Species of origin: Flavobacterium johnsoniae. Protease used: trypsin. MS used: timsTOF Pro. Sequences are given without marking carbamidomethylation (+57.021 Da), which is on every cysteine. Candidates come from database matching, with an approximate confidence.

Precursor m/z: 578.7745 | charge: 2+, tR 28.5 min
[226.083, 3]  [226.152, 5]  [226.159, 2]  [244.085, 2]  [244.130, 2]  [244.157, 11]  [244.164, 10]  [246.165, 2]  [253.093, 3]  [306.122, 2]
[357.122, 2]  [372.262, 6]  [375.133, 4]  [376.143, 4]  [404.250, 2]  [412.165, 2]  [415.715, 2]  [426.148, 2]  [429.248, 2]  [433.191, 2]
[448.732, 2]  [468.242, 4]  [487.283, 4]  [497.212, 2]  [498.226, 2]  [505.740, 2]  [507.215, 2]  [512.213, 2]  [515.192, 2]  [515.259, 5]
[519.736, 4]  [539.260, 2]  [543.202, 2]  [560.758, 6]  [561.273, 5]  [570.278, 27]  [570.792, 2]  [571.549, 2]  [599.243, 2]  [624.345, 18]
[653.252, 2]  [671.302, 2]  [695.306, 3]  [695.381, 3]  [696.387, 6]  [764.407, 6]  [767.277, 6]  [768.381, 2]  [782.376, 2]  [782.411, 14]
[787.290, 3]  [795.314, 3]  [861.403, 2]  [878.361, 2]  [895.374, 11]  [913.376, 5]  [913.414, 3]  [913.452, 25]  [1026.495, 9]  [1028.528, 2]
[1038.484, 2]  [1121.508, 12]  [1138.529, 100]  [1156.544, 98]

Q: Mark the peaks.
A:
b2-H2O	226.083
y2-H2O	226.152
y2	244.164
b3-H2O	357.122
y3	372.262
b3	375.133
y4	487.283
b9-NH3++	497.212
y9-NH3++	505.740
b5-H2O	515.192
y5	624.345
y6	695.381
y7-H2O	764.407
b7-H2O	767.277
y7	782.411
b8-H2O	895.374
b8	913.376
y8	913.452
prec	1156.544

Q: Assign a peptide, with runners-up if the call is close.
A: ENMSAHDKPK
Posterior probability: 99%
Also possible: none in contention